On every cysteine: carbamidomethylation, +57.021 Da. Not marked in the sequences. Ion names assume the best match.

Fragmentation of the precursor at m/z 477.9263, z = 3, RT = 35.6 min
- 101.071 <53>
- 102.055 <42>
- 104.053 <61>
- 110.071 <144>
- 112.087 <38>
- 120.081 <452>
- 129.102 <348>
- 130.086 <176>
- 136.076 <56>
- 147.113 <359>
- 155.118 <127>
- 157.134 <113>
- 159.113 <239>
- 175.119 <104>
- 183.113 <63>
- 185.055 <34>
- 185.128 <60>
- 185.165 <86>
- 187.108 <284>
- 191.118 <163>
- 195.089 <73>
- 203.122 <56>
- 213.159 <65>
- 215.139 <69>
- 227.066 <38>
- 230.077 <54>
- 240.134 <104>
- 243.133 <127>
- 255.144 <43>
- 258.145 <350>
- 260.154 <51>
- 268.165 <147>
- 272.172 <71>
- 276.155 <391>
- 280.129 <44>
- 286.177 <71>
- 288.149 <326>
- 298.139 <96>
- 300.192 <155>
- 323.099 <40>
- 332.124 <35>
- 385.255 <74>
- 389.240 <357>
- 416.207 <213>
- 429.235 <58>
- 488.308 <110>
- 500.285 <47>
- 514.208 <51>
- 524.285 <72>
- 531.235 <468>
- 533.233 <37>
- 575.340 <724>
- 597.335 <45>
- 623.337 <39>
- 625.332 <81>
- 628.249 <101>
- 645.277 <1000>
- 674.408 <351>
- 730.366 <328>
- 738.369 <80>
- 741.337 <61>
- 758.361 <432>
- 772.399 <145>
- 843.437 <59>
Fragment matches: 101.071 = Q immonium | 102.055 = E immonium | 104.053 = M immonium | 112.087 = R-NH3 immonium | 129.102 = y1-H2O | 130.086 = y1-NH3 | 147.113 = y1 | 159.113 = int(VS-CO) | 185.165 = int(LV-CO) | 187.108 = int(VS) | 213.159 = int(LV) | 215.139 = int(IE-CO) | 230.077 = int(DN) | 243.133 = int(IE) | 258.145 = y2-H2O | 260.154 = a2 | 268.165 = int(VSV-H2O) | 276.155 = y2 | 286.177 = int(VSV) | 288.149 = b2 | 300.192 = int(LVS) | 389.240 = y3 | 416.207 = b3 | 429.235 = int(SVIE) | 488.308 = y4 | 514.208 = b4-NH3 | 531.235 = b4 | 575.340 = y5 | 628.249 = b5-NH3 | 645.277 = b5 | 674.408 = y6 | 730.366 = a6 | 741.337 = b6-NH3 | 758.361 = b6
Top hit: RMQDNLVSVIEK
Certainty: 99%
Next best: none in contention
Mods: none
Formula: C60H106N18O20S
Calculated mass: 1430.7551 Da
Precursor error: +1.3 ppm
Backbone bonds with an ion: 10 of 11
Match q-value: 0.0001
Observed mass: 1430.757 Da
Order not fixed by the main ion series: R1-M2

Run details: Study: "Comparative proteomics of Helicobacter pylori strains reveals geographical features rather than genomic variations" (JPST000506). Sample conditions: organism: Helicobacter pylori. Peptides were produced with trypsin as the protease.